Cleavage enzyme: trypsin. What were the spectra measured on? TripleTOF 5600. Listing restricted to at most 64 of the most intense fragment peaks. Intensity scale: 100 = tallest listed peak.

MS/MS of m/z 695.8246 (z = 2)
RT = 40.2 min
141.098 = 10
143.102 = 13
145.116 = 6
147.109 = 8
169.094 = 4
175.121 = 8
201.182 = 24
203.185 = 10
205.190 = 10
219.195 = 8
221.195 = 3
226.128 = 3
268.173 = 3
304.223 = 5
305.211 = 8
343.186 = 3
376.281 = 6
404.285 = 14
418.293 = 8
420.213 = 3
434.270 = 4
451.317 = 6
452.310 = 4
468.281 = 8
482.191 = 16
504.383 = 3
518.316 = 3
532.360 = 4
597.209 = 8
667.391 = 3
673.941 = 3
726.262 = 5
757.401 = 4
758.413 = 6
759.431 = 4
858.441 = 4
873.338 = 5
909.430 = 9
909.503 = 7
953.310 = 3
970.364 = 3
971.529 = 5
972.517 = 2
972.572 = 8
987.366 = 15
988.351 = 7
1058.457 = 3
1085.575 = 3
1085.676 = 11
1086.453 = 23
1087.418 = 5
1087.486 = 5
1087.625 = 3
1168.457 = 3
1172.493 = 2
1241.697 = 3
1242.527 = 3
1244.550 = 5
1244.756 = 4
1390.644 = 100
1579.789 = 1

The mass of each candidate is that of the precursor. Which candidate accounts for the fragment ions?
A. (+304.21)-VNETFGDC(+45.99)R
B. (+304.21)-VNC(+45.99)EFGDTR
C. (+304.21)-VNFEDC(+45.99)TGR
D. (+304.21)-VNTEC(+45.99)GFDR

It is C, (+304.21)-VNFEDC(+45.99)TGR.

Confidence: 99%
Fragment annotation: y1+ (175.121), y4+ (482.191), y5+ (597.209), y6+ (726.262), y7+ (873.338), y8+ (987.366), b1+ (404.285), b2+ (518.316), b6+ (1058.457), y8-NH3+ (970.364), a1+ (376.281), precursor+ (1390.644)